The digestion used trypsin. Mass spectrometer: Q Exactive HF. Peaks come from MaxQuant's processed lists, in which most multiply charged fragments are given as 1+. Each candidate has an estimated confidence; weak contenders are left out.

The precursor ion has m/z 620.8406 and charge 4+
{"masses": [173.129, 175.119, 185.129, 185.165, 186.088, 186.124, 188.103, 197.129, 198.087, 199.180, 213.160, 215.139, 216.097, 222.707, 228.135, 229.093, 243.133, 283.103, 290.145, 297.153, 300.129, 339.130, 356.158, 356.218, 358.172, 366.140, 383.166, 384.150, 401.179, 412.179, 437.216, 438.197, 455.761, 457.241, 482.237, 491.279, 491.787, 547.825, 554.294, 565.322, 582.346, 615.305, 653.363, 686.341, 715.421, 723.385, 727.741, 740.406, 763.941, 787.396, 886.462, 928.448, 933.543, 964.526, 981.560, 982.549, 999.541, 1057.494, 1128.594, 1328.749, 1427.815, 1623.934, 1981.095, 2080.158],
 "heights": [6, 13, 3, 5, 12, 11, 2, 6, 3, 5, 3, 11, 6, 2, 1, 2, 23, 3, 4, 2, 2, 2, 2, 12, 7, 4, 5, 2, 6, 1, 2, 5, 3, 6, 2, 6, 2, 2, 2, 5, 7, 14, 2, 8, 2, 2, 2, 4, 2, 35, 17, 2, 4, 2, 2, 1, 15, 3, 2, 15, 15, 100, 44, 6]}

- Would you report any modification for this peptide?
  Yes, report deamidation on N6.

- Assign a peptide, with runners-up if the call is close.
  1) ANNTVN[Deamidated]GGKPVVSFIAGISAPPGRR (confidence 0.98)

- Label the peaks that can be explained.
  - 175.119: y1
- 185.129: internal IA
- 186.088: b2
- 186.124: internal GK
- 188.103: internal NT-CO
- 197.129: internal PV
- 198.087: internal NT-H2O
- 216.097: internal NT
- 229.093: internal NN
- 283.103: b3-NH3
- 300.129: b3
- 358.172: internal N[Deamidated]GGK
- 383.166: b4-H2O
- 384.150: b4-NH3
- 401.179: b4
- 455.761: y9++
- 482.237: b5-H2O
- 491.279: y10++
- 547.825: y11++
- 565.322: y5-NH3
- 582.346: y5
- 723.385: y7-NH3
- 727.741: y22+++
- 740.406: y7
- 763.941: y15++
- 933.543: y19++
- 964.526: y10-NH3
- 981.560: y10
- 982.549: y20-NH3++
- 1328.749: y13
- 1427.815: y14
- 1623.934: y16
- 1981.095: y20
- 2080.158: y21

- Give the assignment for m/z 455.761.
  For m/z 455.761, the assignment is y9++: the last 9 residues (GISAPPGRR), charge 2+.